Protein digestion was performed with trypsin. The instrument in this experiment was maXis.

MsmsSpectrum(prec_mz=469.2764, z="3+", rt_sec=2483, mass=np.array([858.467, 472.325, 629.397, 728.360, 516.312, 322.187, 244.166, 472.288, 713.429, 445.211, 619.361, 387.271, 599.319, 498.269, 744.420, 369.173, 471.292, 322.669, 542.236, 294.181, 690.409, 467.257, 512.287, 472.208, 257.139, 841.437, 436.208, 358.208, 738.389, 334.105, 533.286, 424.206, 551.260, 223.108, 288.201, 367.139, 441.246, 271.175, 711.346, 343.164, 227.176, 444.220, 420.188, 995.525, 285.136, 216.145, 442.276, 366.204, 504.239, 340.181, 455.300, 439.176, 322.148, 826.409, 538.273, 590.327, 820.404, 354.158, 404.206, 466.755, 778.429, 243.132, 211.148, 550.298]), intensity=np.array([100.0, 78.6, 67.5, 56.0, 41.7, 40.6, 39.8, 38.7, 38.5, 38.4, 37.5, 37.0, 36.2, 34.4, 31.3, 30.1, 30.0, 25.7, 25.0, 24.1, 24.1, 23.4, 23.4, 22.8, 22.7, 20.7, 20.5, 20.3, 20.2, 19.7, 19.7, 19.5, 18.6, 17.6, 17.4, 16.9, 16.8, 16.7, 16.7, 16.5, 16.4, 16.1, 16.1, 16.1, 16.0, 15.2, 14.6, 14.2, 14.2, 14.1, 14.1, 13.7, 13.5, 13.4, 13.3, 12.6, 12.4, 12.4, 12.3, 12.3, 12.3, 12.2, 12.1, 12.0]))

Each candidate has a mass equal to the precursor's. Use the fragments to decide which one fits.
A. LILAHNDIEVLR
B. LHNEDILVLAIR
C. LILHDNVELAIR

A
Matching b and y ions: 10 for A, 2 for B and 4 for C.

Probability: 0.99
Fragment annotation:
  288.201 y2
  387.271 y3
  516.312 y4
  629.397 y5
  744.420 y6
  858.467 y7
  995.525 y8
  498.269 y8²⁺
  590.327 y10²⁺
  227.176 b2
  271.175 y2-NH3
  841.437 y7-NH3
  322.187 internal LAH